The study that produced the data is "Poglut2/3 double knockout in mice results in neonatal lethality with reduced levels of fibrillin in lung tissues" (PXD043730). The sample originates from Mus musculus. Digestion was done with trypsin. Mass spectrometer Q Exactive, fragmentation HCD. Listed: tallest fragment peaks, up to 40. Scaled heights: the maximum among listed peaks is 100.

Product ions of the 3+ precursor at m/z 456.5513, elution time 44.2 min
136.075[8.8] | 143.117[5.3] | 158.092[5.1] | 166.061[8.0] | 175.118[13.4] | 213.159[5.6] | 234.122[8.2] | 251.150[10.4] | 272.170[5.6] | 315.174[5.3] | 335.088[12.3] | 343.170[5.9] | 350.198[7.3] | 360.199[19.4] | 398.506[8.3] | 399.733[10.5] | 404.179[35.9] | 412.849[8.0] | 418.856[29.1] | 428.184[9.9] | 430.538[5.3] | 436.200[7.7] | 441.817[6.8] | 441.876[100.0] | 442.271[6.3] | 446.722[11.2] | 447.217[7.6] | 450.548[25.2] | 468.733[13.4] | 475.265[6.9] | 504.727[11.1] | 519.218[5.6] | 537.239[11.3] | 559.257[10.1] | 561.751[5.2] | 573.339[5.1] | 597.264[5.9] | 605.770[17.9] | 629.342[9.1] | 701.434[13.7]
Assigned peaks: no ion series assigned
Top candidate: none found
Measured neutral mass: 1366.632 Da